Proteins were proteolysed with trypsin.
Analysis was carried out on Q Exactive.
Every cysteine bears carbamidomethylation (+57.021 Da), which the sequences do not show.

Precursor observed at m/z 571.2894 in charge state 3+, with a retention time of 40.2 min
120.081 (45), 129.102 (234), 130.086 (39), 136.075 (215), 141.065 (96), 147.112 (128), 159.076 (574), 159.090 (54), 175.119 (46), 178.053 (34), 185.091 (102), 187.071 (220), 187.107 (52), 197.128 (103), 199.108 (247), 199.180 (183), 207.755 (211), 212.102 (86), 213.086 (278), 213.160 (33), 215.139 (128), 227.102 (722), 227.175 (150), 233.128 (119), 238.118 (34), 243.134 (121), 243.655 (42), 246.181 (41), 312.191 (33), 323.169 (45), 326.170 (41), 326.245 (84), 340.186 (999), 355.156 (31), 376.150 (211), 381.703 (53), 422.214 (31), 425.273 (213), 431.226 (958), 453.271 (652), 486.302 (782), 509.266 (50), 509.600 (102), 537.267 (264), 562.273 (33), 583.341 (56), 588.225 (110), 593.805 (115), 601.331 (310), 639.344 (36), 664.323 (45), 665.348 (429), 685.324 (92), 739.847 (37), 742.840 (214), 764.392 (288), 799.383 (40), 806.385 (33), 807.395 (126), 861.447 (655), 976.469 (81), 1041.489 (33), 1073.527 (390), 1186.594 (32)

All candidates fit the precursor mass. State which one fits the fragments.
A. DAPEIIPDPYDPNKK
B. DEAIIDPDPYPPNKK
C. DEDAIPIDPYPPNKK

The answer is A, DAPEIIPDPYDPNKK.

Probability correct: 99%
Peak assignments: 129.102 y1-H2O | 130.086 y1-NH3 | 136.075 immonium Y | 147.112 y1 | 159.076 a2 | 185.091 int(PD-CO) | 187.071 b2 | 199.108 int(PE-CO) | 199.180 int(II-CO) | 212.102 int(PN) | 213.086 int(PD) | 215.139 int(EI-CO) | 227.102 int(PE) | 227.175 int(II) | 243.134 int(EI) | 243.655 y4++ | 326.170 int(IPD) | 340.186 int(PEI) | 376.150 int(DPY) | 422.214 y7-H2O++ | 431.226 y7++ | 453.271 int(PEII) | 486.302 y4 | 509.266 y13+++ | 537.267 y9++ | 588.225 int(PDPYD) | 593.805 y10++ | 601.331 y5 | 639.344 b6 | 665.348 int(PEIIPD) | 764.392 y6 | 861.447 y7 | 976.469 y8 | 1073.527 y9 | 1186.594 y10